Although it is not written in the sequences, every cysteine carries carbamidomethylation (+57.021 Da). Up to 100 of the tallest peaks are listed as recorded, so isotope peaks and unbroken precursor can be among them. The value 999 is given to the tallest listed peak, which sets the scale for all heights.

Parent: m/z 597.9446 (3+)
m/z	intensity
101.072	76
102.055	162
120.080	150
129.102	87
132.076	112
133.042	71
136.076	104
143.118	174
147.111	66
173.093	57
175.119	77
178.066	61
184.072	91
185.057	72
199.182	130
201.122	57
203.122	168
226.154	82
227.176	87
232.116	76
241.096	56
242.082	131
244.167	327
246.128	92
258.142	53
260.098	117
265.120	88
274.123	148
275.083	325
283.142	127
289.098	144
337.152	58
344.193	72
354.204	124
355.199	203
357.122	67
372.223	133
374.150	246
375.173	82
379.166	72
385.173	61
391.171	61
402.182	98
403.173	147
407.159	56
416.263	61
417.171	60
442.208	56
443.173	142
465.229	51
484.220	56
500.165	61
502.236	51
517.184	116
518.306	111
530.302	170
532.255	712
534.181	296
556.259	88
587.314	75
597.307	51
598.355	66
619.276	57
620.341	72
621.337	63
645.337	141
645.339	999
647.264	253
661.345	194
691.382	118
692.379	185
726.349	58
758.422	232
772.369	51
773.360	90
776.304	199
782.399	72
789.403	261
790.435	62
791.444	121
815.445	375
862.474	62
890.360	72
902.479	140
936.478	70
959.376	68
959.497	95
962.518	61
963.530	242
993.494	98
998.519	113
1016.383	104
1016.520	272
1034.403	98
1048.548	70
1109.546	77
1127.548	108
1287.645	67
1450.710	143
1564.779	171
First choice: NCVCLEGGSGIICQPK
P(correct): 0.99
PTMs: only the fixed ones
Calculated mass: 1790.8114 Da
Mass error: +0.3 ppm
Bond coverage: 14 of 15
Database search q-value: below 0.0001
Observed mass: 1790.812 Da
Residues the ladder does not order: N1-C2
Peak labels:
ion	m/z
imm(Q)	101.072
imm(E)	102.055
y1-18	129.102
imm(C(cam))	133.042
y1	147.111
int. II-28	199.182
y2-18	226.154
int. II	227.176
y2	244.167
int. CL-28	246.128
int. SGI	258.142
int. CL	274.123
b2	275.083
int. CQ	289.098
y3-17	355.199
b3-17	357.122
y3	372.223
b3	374.150
int. ICQ	402.182
int. VCLE	502.236
y4	532.255
b4	534.181
y5	645.339
b5	647.264
y6	758.422
b6	776.304
y7	815.445
y8	902.479
b9-18	959.376
y9	959.497
y10	1016.520
b10	1034.403
y11-18	1127.548

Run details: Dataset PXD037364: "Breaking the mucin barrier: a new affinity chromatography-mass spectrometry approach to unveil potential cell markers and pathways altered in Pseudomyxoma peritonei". The study covers Homo sapiens and Trypanosoma cruzi cruzi. Enzyme: trypsin. Analysis was carried out on TripleTOF 6600.